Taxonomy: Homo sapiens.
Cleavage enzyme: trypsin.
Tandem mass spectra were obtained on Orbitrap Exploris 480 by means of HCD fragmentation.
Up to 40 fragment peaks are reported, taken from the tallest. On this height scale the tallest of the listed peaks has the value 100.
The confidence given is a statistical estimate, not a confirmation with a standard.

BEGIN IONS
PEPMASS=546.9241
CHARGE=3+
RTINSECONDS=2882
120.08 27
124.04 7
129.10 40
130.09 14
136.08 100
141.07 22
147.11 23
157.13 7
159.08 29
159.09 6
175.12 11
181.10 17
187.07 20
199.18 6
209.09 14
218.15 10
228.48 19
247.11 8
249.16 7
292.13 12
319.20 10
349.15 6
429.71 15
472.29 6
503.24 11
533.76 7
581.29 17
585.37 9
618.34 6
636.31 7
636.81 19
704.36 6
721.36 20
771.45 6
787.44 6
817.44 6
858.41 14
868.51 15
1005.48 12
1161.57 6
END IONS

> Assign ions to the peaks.
Imm-F at 120.08, y1-H2O at 129.10, y1-NH3 at 130.09, Imm-Y at 136.08, y1 at 147.11, a2 at 159.08, b2 at 187.07, y2 at 218.15, internal-YQ at 292.13, y3 at 319.20, internal-YQG at 349.15, y8++ at 429.71, y9++ at 503.24, y11++ at 581.29, y6 at 618.34, y12-H2O++ at 636.31, y12-NH3++ at 636.81, y7 at 721.36, y8 at 858.41, y9 at 1005.48, y11 at 1161.57

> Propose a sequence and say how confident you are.
GEYQGVFHCAVETAK
Match confidence: 99%
Other contenders: none close

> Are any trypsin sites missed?
None were missed.

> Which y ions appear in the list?
y1, y2, y3, y6, y7, y8, y9 and y11.

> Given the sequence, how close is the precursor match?
The calculated value is m/z 546.9242, and the resulting error is -0.2 ppm.